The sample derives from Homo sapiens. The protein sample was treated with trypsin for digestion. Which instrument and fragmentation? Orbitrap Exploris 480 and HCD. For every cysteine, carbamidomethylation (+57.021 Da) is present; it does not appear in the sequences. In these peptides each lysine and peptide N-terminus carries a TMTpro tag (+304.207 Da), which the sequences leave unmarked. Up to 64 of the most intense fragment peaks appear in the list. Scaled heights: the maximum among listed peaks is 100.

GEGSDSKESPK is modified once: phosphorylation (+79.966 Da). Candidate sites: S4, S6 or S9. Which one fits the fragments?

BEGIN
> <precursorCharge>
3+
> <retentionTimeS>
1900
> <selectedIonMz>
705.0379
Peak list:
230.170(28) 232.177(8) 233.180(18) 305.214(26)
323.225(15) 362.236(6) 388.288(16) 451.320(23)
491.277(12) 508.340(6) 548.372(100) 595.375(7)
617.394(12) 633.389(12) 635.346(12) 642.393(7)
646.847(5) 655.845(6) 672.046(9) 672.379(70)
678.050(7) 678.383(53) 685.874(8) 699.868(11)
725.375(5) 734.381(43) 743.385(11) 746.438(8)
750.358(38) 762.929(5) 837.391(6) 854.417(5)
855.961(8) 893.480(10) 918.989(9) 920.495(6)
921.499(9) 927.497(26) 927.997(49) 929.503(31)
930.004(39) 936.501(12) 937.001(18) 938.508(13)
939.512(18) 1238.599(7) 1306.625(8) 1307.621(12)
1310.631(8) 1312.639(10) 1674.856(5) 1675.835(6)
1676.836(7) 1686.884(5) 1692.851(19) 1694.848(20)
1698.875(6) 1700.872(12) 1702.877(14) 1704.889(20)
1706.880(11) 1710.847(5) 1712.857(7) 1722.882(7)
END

Position of the modification: S9. Written out: GEGSDSKES[+79.9663]PK. Localization to S9 is in line with b7++ at 635.346, b8++ at 699.868 and b6 at 837.391; localization to S6 is not. Agreement with b7++ at 635.346, b8++ at 699.868 and b5 at 750.358 is found for S9 but not for S4.

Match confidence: high, 99%
Ions assigned: y1 = 451.320; y2 = 548.372; b1 = 362.236; b2 = 491.277; b5 = 750.358; b6 = 837.391; b7++ = 635.346; b8++ = 699.868; y3-H3PO4 = 617.394; y4-H3PO4 = 746.438; y6-H3PO4++ = 633.389; y9-H3PO4++ = 762.929; b9-H3PO4++ = 734.381; parent-H3PO4+++ = 672.379; intact tag = 305.214